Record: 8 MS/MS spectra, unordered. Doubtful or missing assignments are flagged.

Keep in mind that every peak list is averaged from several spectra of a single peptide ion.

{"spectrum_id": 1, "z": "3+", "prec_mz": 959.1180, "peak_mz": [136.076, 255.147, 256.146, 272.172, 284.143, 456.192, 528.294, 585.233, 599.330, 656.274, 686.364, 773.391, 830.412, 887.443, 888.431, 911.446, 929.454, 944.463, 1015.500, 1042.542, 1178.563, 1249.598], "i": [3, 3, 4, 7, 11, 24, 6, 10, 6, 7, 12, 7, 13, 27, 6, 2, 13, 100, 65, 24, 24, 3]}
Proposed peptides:
1. GDNQSWKILPWGDEAYAGGGSSAANAPR - very likely, 90%
Chemical formula: C125H183N37O42
Peak labels:
944.46 → y(11)
1015.50 → y(12)
887.44 → y(10)
1178.56 → y(13)
1042.54 → b(9)
456.19 → internal-PWGD
830.41 → y(9)
929.45 → b(8)
686.36 → y(7)
284.14 → internal-PW
585.23 → internal-PWGDE
272.17 → y(2)
656.27 → internal-PWGDEA
773.39 → y(8)
528.29 → y(5)
599.33 → y(6)
888.43 → y(10) iso1
256.15 → internal-PW-CO
255.15 → y(2)-NH3
136.08 → immonium Y
1249.60 → y(14)
911.45 → b(8)-H2O

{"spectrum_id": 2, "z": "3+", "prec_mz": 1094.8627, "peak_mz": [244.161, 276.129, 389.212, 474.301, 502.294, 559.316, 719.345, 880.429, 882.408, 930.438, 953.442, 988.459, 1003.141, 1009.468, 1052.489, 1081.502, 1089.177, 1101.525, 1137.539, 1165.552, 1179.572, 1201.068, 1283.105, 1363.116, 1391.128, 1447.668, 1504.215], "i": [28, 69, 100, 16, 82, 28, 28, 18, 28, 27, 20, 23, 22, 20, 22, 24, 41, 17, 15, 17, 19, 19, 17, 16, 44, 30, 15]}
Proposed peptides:
1. FQIIGC[+57.0215]YAQTELGHGSNVQGLETTATFDPK - very likely, 90%
Chemical formula: C144H220N38O48S
Peak labels:
389.21 → b(3)
502.29 → b(4)
276.13 → b(2)
1391.13 → y(26)(2+)
1089.18 → parent-NH3(3+)
1447.67 → y(27)(2+)
244.16 → y(2)
719.35 → b(6)
559.32 → b(5)
882.41 → b(7)
1081.50 → b(9)
988.46 → b(18)(2+)
1052.49 → b(19)(2+)
1003.14 → y(28)(3+)
1009.47 → y(9)
953.44 → b(8)
1201.07 → y(23)(2+)
1179.57 → y(11)
880.43 → y(8)
1101.53 → y(21)(2+)
1165.55 → y(22)(2+)
474.30 → a(4)
1504.22 → y(28)(2+)
1137.54 → b(21)(2+)

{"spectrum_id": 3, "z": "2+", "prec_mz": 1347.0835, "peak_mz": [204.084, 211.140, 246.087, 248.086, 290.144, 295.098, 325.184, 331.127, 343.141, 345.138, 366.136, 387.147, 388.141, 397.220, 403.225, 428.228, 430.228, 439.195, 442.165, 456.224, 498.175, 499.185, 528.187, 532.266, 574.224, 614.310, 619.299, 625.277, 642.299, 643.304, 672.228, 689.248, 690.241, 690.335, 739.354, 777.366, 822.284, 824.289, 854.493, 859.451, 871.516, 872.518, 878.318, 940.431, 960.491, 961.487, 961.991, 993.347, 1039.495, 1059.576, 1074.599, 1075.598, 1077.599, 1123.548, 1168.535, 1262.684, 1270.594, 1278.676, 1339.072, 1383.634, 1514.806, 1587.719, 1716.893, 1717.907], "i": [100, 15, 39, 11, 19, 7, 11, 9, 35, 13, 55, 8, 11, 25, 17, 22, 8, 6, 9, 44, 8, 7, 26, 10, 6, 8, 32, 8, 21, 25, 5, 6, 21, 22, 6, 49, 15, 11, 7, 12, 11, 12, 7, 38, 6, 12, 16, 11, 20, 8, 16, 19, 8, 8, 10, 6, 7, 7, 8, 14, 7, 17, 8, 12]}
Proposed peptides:
1. GFGTNDNGDDIGFNTEVYSASEIDR - near certain, 99%
Chemical formula: C113H165N31O46
Peak labels:
777.37 → y(7)
940.43 → y(8)
619.30 → y(5)
690.34 → y(6)
1039.50 → y(9)
290.14 → y(2)
1587.72 → y(14)
403.23 → y(3)
1383.63 → y(12)
345.14 → internal-NTE
388.14 → internal-GTND
993.35 → b(10)
1168.54 → y(10)
532.27 → y(4)
331.13 → internal-TND
878.32 → b(9)
689.25 → b(7)-NH3
574.22 → b(6)-H2O

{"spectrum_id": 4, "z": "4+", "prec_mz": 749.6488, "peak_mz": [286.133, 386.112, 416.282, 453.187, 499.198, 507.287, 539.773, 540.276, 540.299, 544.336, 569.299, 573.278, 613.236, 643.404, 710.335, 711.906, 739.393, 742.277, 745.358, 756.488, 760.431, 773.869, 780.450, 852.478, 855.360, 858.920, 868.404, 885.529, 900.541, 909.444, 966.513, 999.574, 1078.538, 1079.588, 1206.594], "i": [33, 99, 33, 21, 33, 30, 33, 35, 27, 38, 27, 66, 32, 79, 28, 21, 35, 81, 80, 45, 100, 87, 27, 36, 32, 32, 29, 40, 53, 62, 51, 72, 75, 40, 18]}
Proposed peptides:
1. EVGLPSGVLNIVTGLGPDAGAPLSAHPDVDK - very likely, 90%
Chemical formula: C132H215N35O44 | Protein: Aminoaldehyde dehydrogenase 1a (AMADH1A, C0P9J6)
Peak labels:
773.87 → y(16)(2+)
745.36 → y(15)(2+)
1078.54 → y(10)
573.28 → y(5)
909.44 → y(19)(2+)
966.51 → b(10)
1079.59 → b(11)
852.48 → b(9)
739.39 → b(8)
540.28 → y(10)(2+) iso1
286.13 → b(3)
539.77 → y(10)(2+)
858.92 → y(18)(2+)
868.40 → y(8)
710.34 → y(6)
1206.59 → y(12)

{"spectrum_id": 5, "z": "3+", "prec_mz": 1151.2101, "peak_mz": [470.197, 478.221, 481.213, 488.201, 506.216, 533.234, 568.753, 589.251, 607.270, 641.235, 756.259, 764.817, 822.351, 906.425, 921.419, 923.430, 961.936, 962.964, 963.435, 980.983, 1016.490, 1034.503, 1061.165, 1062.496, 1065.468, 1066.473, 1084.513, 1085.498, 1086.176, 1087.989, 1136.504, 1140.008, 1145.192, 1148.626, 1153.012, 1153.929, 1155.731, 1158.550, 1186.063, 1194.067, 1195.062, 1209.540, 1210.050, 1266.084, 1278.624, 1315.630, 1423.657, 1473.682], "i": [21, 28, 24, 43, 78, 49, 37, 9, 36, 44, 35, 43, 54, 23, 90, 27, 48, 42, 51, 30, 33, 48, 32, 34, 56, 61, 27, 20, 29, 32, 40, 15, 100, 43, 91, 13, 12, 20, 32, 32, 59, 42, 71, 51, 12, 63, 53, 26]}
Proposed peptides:
1. EAASFTSQVIIMNHPGQIGNGYAPVLDC[+57.0215]HTSH - very likely, 90%
Chemical formula: C149H227N43O48S2 | Protein: Elongation factor 1-alpha (EF1A, Q41803)
Peak labels:
1145.19 → parent-H2O(3+)
1153.01 → y(21)(2+)
921.42 → b(9)
506.22 → b(5)
1210.05 → y(22)(2+) iso1
1315.63 → y(24)(2+)
1066.47 → y(9) iso1
1065.47 → y(9)
822.35 → b(8)
1266.08 → y(23)(2+)
533.23 → y(9)(2+)
1034.50 → b(10)
961.94 → y(18)(2+)
641.24 → y(5)
488.20 → b(5)-H2O
1209.54 → y(22)(2+)
962.96 → b(18)(2+)
1136.50 → y(10)
568.75 → y(10)(2+)
607.27 → b(6)
756.26 → y(6)
1016.49 → b(10)-H2O
1194.07 → b(23)(2+)
478.22 → a(5)
1084.51 → y(30)(3+)
1473.68 → y(27)(2+)
481.21 → y(4)
906.43 → b(17)(2+)
1158.55 → b(22)(2+)
1278.62 → b(12)
589.25 → b(6)-H2O

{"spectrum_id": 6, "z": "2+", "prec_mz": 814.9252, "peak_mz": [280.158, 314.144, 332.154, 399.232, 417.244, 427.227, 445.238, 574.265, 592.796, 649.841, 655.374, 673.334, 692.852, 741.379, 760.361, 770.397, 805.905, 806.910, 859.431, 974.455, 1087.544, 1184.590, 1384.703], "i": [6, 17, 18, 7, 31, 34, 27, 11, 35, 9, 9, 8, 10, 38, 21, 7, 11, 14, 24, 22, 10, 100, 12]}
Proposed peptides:
1. FPSLPIDVSVFHDR - near certain, 99%
Chemical formula: C76H113N19O21
Peak labels:
1184.59 → y(10)
741.38 → y(13)(2+)
592.80 → y(10)(2+)
427.23 → b(4)-H2O
417.24 → a(4)
445.24 → b(4)
859.43 → y(7)
974.46 → y(8)
760.36 → y(6)
332.15 → b(3)
314.14 → b(3)-H2O
1384.70 → y(12)
805.91 → parent-H2O(2+)
574.27 → y(4)
692.85 → y(12)(2+)
1087.54 → y(9)
655.37 → b(6)
673.33 → y(5)
770.40 → b(7)

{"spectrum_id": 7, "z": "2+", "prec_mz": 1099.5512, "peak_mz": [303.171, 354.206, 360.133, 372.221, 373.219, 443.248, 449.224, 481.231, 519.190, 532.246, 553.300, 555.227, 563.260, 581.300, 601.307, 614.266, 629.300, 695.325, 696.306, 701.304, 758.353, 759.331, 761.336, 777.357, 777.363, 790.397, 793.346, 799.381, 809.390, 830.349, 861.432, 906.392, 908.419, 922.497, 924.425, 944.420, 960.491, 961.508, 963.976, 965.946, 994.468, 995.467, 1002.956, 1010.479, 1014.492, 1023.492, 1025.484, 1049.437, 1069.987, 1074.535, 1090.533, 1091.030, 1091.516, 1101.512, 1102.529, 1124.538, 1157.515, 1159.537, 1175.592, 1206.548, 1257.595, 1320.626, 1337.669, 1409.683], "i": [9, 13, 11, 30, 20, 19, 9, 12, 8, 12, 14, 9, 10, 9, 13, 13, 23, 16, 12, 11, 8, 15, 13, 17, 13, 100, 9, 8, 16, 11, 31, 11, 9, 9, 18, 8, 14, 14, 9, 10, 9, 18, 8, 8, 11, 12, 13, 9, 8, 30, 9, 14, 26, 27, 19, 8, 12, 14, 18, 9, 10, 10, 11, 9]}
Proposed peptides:
1. GIVNN[+0.9840]MFFVTNVAPSYAPAGK - toss-up, 60%
2. GIVN[+0.9840]NMFFVTNVAPSYAPAGK - toss-up, 40%
Too few site-determining ions to place the modification firmly.
Peak labels for the first candidate:
790.40 → y(8)
861.43 → y(9)
372.22 → y(4)
1074.54 → y(11)
1091.52 → parent-NH3(2+) iso1
629.30 → y(13)-NH3(2+)
443.25 → y(5)
1175.59 → y(12)
924.43 → b(8)
777.36 → b(7)
759.33 → b(7)-H2O
961.51 → y(10) iso1
960.49 → y(10)
1091.03 → parent-NH3(2+)
354.21 → y(4)-H2O
1023.49 → b(9)
481.23 → b(5)-H2O
906.39 → b(8)-H2O
1014.49 → y(19)(2+)
1337.67 → b(12)
1257.60 → y(13)-NH3
1320.63 → b(12)-NH3
1090.53 → parent-H2O(2+)
1124.54 → b(10)

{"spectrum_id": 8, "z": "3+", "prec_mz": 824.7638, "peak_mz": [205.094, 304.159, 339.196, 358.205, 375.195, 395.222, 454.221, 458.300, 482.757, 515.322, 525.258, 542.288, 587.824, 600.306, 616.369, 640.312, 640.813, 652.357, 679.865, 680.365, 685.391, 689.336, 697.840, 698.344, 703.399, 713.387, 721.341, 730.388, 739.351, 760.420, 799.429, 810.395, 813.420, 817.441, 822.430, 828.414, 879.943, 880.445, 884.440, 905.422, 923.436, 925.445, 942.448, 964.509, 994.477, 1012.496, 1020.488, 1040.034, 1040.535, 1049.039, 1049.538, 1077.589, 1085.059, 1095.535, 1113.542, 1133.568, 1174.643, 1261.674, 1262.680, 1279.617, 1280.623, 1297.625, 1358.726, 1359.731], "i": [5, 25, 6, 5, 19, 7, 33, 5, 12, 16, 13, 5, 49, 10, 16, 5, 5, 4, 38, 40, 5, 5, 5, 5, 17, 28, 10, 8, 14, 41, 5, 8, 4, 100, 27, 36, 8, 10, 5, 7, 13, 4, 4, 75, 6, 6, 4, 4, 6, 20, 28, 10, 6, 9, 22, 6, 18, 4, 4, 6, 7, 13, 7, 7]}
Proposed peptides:
1. GFVAPQ[+0.9840]LDPSTPSPIFGGSTGGLLR - near certain, 99%
Chemical formula: C112H174N28O35
Peak labels:
817.44 → y(9)
964.51 → y(10)
587.82 → y(12)(2+)
760.42 → y(8)
680.37 → y(14)(2+) iso1
679.87 → y(14)(2+)
1049.54 → y(21)(2+)
822.43 → y(17)(2+)
304.16 → b(3)
375.20 → b(4)
1174.64 → y(12)
703.40 → y(7)
616.37 → y(6)
515.32 → y(5)
482.76 → y(10)(2+)
1077.59 → y(11)
880.45 → y(18)(2+) iso1
879.94 → y(18)(2+)
730.39 → y(15)(2+)
1359.73 → y(14) iso1
1358.73 → y(14)
395.22 → internal-PSPI
542.29 → internal-PSPIF
458.30 → y(4)
799.43 → y(9)-H2O
358.21 → internal-PIF
685.39 → y(7)-H2O
205.09 → b(2)
1262.68 → y(13) iso1
813.42 → y(17)-H2O(2+)
1261.67 → y(13)

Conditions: Sample: Zea mays. How were the ions fragmented? By CID.